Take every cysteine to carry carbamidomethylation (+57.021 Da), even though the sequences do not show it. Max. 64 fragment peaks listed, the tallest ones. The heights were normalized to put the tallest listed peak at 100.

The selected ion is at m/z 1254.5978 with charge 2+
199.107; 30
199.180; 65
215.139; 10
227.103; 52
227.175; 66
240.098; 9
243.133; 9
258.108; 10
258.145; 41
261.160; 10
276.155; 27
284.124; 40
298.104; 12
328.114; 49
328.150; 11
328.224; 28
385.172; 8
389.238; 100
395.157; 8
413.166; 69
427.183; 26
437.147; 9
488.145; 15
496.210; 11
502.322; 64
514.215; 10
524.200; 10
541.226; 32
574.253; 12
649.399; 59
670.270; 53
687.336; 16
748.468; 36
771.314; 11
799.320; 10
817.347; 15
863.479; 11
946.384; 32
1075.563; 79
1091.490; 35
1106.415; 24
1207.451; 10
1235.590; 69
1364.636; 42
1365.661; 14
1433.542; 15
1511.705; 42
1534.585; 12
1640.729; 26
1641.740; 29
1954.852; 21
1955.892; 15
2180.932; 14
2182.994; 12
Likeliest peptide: LITPEGEQEFECPDDVFILEK
Probability: 0.99
Mods: only the fixed ones; Calculated monoisotopic mass: 2507.1778 Da; Precursor error: +1.3 ppm; Protein: Ferredoxin (LOC100500372, C6T1J0); Residues: 58-78; Precursor neutral mass: 2507.181 Da
Annotated peaks:
199.107; 30 internal TP
199.180; 65 a2
215.139; 10 internal IT
227.103; 52 internal PE
227.175; 66 b2
240.098; 9 internal EQ-H2O
243.133; 9 internal LE
258.108; 10 internal EQ
258.145; 41 y2-H2O
261.160; 10 internal FI
276.155; 27 y2
284.124; 40 internal PEG
298.104; 12 unknown
328.114; 49 internal PDD
328.150; 11 internal TPE
328.224; 28 b3
385.172; 8 internal TPEG
389.238; 100 y3
395.157; 8 unknown
413.166; 69 internal PEGE
427.183; 26 internal PDDV
437.147; 9 internal FEC
488.145; 15 internal CPDD
496.210; 11 unknown
502.322; 64 y4
514.215; 10 unknown
524.200; 10 unknown
541.226; 32 internal PEGEQ
574.253; 12 internal PDDVF
649.399; 59 y5
670.270; 53 internal PEGEQE
687.336; 16 internal PDDVFI
748.468; 36 y6
771.314; 11 unknown
799.320; 10 unknown
817.347; 15 unknown
863.479; 11 y7
946.384; 32 unknown
1075.563; 79 y9
1091.490; 35 unknown
1106.415; 24 unknown
1207.451; 10 unknown
1235.590; 69 y10
1364.636; 42 y11
1365.661; 14 unknown
1433.542; 15 unknown
1511.705; 42 y12
1534.585; 12 unknown
1640.729; 26 y13
1641.740; 29 y13 iso1
1954.852; 21 y16
1955.892; 15 unknown
2180.932; 14 y18
2182.994; 12 unknown

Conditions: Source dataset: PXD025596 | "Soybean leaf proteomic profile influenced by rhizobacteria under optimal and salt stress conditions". Organism(s): Glycine max. The protease used was trypsin. The experiment used Q Exactive HF as its mass spectrometer.